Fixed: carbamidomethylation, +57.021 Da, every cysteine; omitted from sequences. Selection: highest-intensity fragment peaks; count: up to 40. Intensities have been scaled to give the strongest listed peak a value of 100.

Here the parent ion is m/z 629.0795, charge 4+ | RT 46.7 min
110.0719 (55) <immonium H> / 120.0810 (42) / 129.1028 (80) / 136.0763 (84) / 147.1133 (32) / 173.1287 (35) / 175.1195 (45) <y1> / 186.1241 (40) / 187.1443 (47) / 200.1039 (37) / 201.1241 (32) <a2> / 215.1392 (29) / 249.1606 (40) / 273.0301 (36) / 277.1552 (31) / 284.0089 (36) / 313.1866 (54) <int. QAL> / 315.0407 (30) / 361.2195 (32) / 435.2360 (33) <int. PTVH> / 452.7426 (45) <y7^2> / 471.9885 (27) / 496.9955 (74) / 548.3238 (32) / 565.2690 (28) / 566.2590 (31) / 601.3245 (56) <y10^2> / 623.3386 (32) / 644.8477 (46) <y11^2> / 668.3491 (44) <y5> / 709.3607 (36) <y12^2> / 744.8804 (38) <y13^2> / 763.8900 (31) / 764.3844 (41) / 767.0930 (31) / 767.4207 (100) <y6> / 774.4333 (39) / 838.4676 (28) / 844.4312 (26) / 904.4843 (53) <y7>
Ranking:
1. DLKQALPCVAESPTVHVEVHQR (0.90)
Formula: C108H177N33O34S; Monoisotopic mass: 2512.2856 Da; Error: +1.3 ppm; Intensity explained: 38%; Bond coverage: 8 of 21; Order taken from the database: D1-V9, P13-V15, E18-Q21

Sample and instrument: Biological source: Homo sapiens. Fragmentation by HCD.